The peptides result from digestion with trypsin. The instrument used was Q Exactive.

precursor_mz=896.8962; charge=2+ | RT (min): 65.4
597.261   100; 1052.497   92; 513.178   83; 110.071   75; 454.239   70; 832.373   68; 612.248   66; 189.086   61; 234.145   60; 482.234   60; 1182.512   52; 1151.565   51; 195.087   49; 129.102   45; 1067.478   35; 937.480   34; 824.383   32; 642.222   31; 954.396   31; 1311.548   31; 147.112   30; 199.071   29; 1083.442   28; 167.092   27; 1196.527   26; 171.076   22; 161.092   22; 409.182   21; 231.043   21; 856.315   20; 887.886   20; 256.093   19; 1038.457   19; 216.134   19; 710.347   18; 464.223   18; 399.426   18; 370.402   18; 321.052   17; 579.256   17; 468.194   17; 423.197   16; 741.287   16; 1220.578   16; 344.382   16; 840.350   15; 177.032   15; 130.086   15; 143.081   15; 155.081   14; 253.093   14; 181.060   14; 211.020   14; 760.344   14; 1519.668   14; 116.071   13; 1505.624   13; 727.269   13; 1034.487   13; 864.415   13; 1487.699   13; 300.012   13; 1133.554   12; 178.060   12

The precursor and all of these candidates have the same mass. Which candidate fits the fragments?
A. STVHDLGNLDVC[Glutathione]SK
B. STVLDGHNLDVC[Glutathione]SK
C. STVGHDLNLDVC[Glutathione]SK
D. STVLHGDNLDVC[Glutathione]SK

C
Matched b and y ions: 13 for A, 13 for B, 17 for C and 13 for D.

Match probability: 0.90
Assigned peaks: 597.261 b6, 1052.497 b10, 110.071 immonium H, 454.239 a5, 189.086 b2, 234.145 y2, 482.234 b5, 1151.565 b11, 195.087 internal-GH, 129.102 y1-18, 937.480 b9, 824.383 b8, 642.222 y3, 1311.548 y9, 147.112 y1, 1083.442 y7, 167.092 internal-GH-28, 1196.527 y8, 171.076 b2-18, 161.092 a2, 409.182 internal-VGHD, 856.315 y5, 887.886 parent-18(2+), 216.134 y2-18, 710.347 b7, 464.223 b5-18, 579.256 b6-18, 423.197 internal-GHDL, 741.287 y4, 130.086 y1-17, 253.093 internal-HD, 1505.624 y11, 1034.487 b10-18, 1133.554 b11-18